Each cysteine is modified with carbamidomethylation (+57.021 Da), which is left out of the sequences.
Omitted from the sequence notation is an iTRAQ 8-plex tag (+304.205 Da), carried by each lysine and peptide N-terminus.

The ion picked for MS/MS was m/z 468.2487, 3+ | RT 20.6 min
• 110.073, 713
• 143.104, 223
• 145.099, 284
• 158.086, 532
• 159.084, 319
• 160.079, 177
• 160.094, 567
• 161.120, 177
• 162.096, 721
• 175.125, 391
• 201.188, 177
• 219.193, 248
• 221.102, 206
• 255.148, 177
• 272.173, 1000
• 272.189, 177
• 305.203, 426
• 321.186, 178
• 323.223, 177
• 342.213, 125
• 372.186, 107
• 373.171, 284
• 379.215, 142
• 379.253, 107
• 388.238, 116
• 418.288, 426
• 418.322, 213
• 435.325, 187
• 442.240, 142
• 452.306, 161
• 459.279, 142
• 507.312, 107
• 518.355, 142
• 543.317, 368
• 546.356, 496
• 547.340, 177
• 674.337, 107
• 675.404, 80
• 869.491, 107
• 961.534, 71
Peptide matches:
1. LQHEGFDPR | high
Theoretical neutral mass: 1401.7308 Da
Bonds covered: 4 of 8
Species: Felis catus
Residues whose order the peaks leave open: L1-Q2, E4-G5, F6-D7, P8-R9
Ions assigned: 110.073 (immonium H), 255.148 (y2-NH3), 272.173 (y2), 342.213 (b3²⁺), 518.355 (a2), 546.356 (b2), 869.491 (b5)

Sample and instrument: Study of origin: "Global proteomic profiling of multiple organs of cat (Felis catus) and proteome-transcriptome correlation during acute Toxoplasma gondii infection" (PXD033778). The sample comes from Felis catus. Sample conditions: time: 7 days post-infection. The protease here was trypsin. For these measurements the instrument was TripleTOF 5600.